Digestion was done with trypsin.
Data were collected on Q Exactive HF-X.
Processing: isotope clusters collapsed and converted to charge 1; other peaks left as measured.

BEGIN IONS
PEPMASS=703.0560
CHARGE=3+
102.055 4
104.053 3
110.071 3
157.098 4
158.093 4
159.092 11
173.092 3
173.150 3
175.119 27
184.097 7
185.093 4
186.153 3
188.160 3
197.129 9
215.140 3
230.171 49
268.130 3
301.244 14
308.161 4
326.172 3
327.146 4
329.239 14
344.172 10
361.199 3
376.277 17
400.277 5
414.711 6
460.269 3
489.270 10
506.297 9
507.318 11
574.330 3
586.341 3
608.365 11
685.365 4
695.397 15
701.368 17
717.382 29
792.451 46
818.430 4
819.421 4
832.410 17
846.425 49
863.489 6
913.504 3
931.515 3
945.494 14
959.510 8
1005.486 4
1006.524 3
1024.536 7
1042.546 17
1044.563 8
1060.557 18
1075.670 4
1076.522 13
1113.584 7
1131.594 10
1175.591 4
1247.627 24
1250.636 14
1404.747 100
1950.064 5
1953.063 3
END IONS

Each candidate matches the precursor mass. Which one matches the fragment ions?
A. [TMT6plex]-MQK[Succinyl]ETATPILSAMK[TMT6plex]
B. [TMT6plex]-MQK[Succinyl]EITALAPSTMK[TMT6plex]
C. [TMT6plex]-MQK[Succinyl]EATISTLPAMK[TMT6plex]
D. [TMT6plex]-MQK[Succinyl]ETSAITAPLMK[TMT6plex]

B

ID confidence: fairly confident
Peak labels: b4 (846.425) | intact tag (230.171) | y5 (792.451) | b3 (717.382) | b6 (1060.557) | b6-H2O (1042.546) | y1 (376.277) | y4 (695.397) | y3 (608.365) | y2 (507.318) | b7 (1131.594) | b2 (489.270) | b5 (959.510) | b7-H2O (1113.584) | y6 (863.489) | b4-H2O^2 (414.711) | imm. E (102.055) | a4 (818.430) | imm. M (104.053) | a5 (931.515)